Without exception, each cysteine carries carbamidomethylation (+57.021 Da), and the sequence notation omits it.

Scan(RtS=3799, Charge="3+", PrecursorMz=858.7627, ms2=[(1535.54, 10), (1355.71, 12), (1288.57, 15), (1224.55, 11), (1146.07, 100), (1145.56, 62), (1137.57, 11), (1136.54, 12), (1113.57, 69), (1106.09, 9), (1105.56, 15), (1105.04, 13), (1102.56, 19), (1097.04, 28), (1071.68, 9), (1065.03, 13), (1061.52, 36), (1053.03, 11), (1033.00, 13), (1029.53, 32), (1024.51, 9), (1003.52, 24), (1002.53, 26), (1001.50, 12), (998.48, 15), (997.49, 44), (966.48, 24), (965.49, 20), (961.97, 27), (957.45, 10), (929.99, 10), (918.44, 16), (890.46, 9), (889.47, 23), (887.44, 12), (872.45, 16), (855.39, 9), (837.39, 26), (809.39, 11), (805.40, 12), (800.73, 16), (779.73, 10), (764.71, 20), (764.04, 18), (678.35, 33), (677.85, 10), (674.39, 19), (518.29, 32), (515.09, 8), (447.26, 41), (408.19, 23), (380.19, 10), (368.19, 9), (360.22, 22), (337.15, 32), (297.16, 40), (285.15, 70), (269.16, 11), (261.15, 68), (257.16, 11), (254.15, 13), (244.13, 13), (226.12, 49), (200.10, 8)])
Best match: GVQPAGAASFNRPM[Oxidation]GDISQGVASVNK (prob. 0.99)
Calculated mass: 2573.2656 Da
Explained intensity: 64%
Cleavages seen: 13 of 25
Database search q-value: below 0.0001
Protein's organism: Cupriavidus metallidurans
Measured neutral mass: 2573.266 Da
Peak identities: 200.10 is internal AGA, 226.12 is internal PAG, 244.13 is y2-NH3+, 257.16 is a3+, 261.15 is y2+, 285.15 is b3+, 297.16 is internal QPA, 360.22 is y3+, 368.19 is internal PAGAA, 447.26 is y4+, 518.29 is y5+, 674.39 is y7+, 764.04 is y23+++, 872.45 is y9-NH3+, 889.47 is y9+, 918.44 is y17++, 961.97 is y18++, 965.49 is y19-CH4SO++, 997.49 is y19++, 1024.51 is y20-NH3++, 1029.53 is y21-CH4SO++, 1033.00 is y20++, 1061.52 is y21++, 1065.03 is y22-CH4SO++, 1097.04 is y22++, 1113.57 is y23-CH4SO++, 1136.54 is y23-H2O++, 1145.56 is y23++, 1146.07 is y23++ 13C

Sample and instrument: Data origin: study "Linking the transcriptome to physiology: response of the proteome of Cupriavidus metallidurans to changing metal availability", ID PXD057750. Organism of origin: Cupriavidus metallidurans CH34. Recorded for this sample: medium: Tris-buffered mineral salt medium with sodium gluconate. Digestion protease: trypsin. MS/MS on Orbitrap Exploris 480, fragmentation by HCD.